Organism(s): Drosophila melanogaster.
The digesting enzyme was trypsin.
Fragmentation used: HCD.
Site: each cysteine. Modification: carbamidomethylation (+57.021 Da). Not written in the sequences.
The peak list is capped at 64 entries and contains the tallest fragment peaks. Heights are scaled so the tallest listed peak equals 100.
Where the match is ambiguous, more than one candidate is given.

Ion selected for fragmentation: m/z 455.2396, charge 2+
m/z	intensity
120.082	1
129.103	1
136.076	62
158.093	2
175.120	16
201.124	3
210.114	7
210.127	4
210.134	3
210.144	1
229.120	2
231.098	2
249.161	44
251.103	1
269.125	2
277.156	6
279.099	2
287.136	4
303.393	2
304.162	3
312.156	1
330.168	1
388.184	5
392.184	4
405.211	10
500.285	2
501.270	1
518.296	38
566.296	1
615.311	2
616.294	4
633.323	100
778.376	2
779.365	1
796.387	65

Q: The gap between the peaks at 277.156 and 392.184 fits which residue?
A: Taking the difference yields 115.028, in agreement with aspartate (D), residue mass 115.027.

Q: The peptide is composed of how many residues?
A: 7 amino acid residues.

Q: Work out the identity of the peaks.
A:
136.076 → immonium Y
158.093 → y1-17
175.120 → y1
201.124 → int DL-28
229.120 → int DL
231.098 → int TE
249.161 → a2
251.103 → int YD-28
277.156 → b2
279.099 → int YD
287.136 → y2-17
304.162 → y2
312.156 → int DLT-18
330.168 → int DLT
388.184 → y3-17
392.184 → b3
405.211 → y3
500.285 → y4-18
501.270 → y4-17
518.296 → y4
615.311 → y5-18
616.294 → y5-17
633.323 → y5
778.376 → y6-18
779.365 → y6-17
796.387 → y6

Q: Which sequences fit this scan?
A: IYDLTER (confidence 0.99)